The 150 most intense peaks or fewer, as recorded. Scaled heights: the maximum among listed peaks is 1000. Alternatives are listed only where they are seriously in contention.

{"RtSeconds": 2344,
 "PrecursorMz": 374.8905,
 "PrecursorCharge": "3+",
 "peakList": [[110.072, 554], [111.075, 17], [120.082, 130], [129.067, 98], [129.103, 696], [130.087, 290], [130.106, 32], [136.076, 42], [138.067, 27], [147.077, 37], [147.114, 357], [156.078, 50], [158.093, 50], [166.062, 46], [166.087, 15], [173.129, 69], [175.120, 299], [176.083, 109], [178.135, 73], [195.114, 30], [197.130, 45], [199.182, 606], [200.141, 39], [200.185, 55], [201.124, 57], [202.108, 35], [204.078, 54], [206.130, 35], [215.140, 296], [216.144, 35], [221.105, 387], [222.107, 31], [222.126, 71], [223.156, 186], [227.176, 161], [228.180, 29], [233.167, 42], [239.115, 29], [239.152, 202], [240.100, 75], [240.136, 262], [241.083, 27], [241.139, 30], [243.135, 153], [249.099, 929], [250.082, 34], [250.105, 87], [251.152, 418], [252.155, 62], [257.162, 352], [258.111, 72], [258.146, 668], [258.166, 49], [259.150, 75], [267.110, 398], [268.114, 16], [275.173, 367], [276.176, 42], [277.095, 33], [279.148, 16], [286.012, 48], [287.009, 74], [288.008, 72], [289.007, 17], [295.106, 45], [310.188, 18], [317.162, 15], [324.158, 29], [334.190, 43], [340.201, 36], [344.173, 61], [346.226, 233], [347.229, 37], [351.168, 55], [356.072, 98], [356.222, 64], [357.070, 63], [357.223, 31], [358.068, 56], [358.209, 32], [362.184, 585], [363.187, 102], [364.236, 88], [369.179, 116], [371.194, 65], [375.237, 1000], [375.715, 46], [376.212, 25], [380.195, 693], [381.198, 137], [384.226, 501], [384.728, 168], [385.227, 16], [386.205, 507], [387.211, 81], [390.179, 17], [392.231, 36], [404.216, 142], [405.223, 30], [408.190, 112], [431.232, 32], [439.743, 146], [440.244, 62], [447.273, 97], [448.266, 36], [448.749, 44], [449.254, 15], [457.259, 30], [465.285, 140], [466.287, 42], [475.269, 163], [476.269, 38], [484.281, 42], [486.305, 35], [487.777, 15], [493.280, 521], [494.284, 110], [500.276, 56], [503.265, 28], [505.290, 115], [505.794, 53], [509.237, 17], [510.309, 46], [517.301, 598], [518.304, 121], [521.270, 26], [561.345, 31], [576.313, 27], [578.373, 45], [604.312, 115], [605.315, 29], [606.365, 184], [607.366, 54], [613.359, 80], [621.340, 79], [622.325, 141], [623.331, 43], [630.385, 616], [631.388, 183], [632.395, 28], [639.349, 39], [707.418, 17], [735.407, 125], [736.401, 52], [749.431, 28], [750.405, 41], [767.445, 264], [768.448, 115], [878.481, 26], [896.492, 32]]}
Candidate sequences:
* LLEHLLEQK - very strong, 99%
Modified residues: none
Monoisotopic mass: 1121.6445 Da
Organism: Homo sapiens
Measured neutral mass: 1121.650 Da
Fragment matches:
y1: 147.114
y2: 275.173
y3: 404.216
y4: 517.301
y5: 630.385
y6: 767.445
y6++: 384.226
y7: 896.492
y7++: 448.749
y8++: 505.290
b2: 227.176
b3: 356.222
b4: 493.280
b5: 606.365
y1-H2O: 129.103
y1-NH3: 130.087
y2-H2O: 257.162
y2-NH3: 258.146
y3-H2O: 386.205
y4-NH3: 500.276
y5-NH3: 613.359
y6-H2O: 749.431
y7-H2O: 878.481
y7-H2O++: 439.743
b4-H2O: 475.269
a2: 199.182
a4: 465.285
a5: 578.373
int(LE-CO): 215.140
int(HL-CO): 223.156
int(EH-CO): 239.115
int(EQ-H2O): 240.100
int(LE): 243.135
int(EH-H2O): 249.099
int(HL): 251.152
int(EQ): 258.111
int(EH): 267.110
int(LEH-H2O): 362.184
int(HLL): 364.236
int(LEQ): 371.194
int(LEH): 380.195
int(LLEQ): 484.281
imm. H: 110.072
imm. H isotope: 111.075
y1-H2O isotope: 130.106
a2 isotope: 200.185
int(LE-CO) isotope: 216.144
b2 isotope: 228.180
int(EH-H2O) isotope: 250.105
int(HL) isotope: 252.155
y2-H2O isotope: 258.166
y2-NH3 isotope: 259.150
int(EH) isotope: 268.114
y2 isotope: 276.176
b3 isotope: 357.223
int(LEH-H2O) isotope: 363.187
int(LEH) isotope: 381.198
y6++ isotope: 384.728
y6++ 2nd isotope: 385.227
y3-H2O isotope: 387.211
y3 isotope: 405.223
y7-H2O++ isotope: 440.244
y7++ isotope: 449.254
a4 isotope: 466.287
b4-H2O isotope: 476.269
b4 isotope: 494.284
y8++ isotope: 505.794
y4 isotope: 518.304
b5 isotope: 607.366
y5 isotope: 631.388
y5 2nd isotope: 632.395
y6 isotope: 768.448

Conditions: Taxonomy: Homo sapiens. Fragmentation | HCD.